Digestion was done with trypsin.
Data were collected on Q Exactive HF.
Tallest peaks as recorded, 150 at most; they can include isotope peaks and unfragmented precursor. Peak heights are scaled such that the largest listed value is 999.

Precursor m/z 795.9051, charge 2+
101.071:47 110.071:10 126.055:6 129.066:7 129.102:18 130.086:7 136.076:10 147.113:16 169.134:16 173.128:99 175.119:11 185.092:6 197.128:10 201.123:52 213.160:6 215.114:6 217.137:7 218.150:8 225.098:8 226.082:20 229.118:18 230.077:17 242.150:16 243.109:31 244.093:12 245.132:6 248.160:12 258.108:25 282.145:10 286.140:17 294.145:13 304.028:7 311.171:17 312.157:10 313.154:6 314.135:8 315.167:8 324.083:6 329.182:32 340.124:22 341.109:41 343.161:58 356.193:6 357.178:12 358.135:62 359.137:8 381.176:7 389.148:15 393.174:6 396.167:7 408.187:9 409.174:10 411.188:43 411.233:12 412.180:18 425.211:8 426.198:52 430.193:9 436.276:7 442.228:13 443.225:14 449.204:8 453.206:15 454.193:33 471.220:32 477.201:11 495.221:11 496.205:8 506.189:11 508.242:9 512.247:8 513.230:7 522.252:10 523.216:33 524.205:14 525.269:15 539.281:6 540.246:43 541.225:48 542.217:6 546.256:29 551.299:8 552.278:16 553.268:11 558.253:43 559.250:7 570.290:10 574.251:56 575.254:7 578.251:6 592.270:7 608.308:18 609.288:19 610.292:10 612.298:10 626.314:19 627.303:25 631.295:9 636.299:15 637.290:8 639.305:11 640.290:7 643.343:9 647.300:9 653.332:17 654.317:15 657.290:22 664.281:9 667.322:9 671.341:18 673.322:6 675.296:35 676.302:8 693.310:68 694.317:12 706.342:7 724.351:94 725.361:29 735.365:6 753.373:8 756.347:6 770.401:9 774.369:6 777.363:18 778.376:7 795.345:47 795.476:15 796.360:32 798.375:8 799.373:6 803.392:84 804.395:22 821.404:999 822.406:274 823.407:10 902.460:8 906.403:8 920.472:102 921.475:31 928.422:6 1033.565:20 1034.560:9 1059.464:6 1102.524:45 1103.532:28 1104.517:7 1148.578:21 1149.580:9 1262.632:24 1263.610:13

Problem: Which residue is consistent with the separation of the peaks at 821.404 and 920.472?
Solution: Spacing 99.068 -> valine (V), residue mass 99.068.

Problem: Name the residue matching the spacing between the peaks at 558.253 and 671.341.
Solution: gap=113.088; residue=leucine or isoleucine (L/I); residue mass=113.084

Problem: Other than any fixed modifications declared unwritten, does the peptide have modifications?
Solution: None to report.

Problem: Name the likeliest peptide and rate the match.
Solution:
  SLQNDLVPPSEYTK - very high, 99%

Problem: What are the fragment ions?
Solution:
147.11	y1 +K
248.16	y2 +T
627.30	y5 +SEY
724.35	y6 +P
821.40	y7 +P
920.47	y8 +V
1033.57	y9 +L
1148.58	y10 +D
1262.63	y11 +N
201.12	b2 +SL
329.18	b3 +Q
443.23	b4 +N
558.25	b5 +D
671.34	b6 +L
770.40	b7 +V
129.10	y1-H2O
130.09	y1-NH3
522.25	y4-H2O
609.29	y5-H2O
706.34	y6-H2O
803.39	y7-H2O
902.46	y8-H2O
311.17	b3-H2O
312.16	b3-NH3
425.21	b4-H2O
426.20	b4-NH3
540.25	b5-H2O
541.23	b5-NH3
653.33	b6-H2O
753.37	b7-NH3
173.13	a2
643.34	a6
169.13	int. VP-CO
185.09	int. PS
197.13	int. VP
213.16	int. LV
215.11	int. QN-CO
229.12	int. DL
230.08	int. ND
242.15	int. LQ
243.11	int. QN
282.15	int. PPS
314.14	int. PSE
343.16	int. NDL
356.19	int. LQN
358.14	int. QND
411.19	int. PPSE
442.23	int. NDLV
471.22	int. LQND
477.20	int. PSEY
574.25	int. PPSEY
675.30	int. PPSEYT
101.07	Imm-Q
136.08	Imm-Y
359.14	int. QND 13C
575.25	int. PPSEY 13C
610.29	y5-H2O 13C
676.30	int. PPSEYT 13C
804.40	y7-H2O 13C
822.41	y7 13C
823.41	y7 13C2
921.48	y8 13C
1034.56	y9 13C
1149.58	y10 13C

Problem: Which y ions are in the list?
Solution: y1, y2, y5, y6, y7, y8, y9, y10 and y11.

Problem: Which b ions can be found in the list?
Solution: b2, b3, b4, b5, b6 and b7.